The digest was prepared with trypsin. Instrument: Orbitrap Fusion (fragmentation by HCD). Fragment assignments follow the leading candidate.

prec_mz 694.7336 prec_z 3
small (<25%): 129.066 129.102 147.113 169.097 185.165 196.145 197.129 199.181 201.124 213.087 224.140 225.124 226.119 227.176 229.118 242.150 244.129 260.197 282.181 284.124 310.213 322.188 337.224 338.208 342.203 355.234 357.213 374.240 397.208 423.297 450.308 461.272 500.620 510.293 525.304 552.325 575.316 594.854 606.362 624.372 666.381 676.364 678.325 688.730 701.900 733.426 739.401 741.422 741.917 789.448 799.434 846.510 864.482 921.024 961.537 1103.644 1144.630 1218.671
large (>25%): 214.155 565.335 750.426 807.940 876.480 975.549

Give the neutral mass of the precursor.
Neutral mass: 2081.179 Da; formula: (m/z − 1.00728) × 3.

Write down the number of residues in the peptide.
Peptide length = 19 residues.

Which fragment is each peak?
y1 +K	147.113
y2 +L	260.197
y3 +N	374.240
y4 +S	461.272
y5 +N	575.316
y6 +T	676.364
y7 +I	789.448
y8 +S	876.480
y9 +V	975.549
y10 +K	1103.644
y10(2+)	552.325
y11 +D	1218.671
y12(2+) +I	666.381
y13(2+) +A	701.900
y14(2+) +P	750.426
y15(2+) +D	807.940
y16(2+) +I	864.482
y17(2+) +L	921.024
b2 +QL	242.150
b3 +L	355.234
y1-H2O	129.102
y3-NH3	357.213
y14-H2O(2+)	741.422
y14-NH3(2+)	741.917
y15-NH3(2+)	799.434
b2-H2O	224.140
b2-NH3	225.124
b3-H2O	337.224
b3-NH3	338.208
b4-H2O	450.308
b5-H2O	565.335
b7-H2O	733.426
b8-H2O	846.510
b9-H2O	961.537
b11-H2O(2+)	594.854
a2	214.155
p-H2O(3+)	688.730
PA internal	169.097
LL-CO internal	199.181
SI internal	201.124
DP internal	213.087
LL internal	227.176
ID internal	229.118
DK internal	244.129
PAI internal	282.181
DPA internal	284.124
LID internal	342.203
IDPA internal	397.208
PAIDK internal	525.304
PAIDKV internal	624.372

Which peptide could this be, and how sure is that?
QLLIDPAIDKVSITNSNLK (0.99)

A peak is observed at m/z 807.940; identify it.
m/z: 807.940 | Ion: y15(2+) | Description: the last 15 residues (DPAIDKVSITNSNLK), charge 2+

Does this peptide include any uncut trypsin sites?
1, namely after K10.

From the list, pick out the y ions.
y1, y2, y3, y4, y5, y6, y7, y8, y9, y10, y11, y12, y13, y14, y15, y16 and y17.

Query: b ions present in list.
b2 and b3.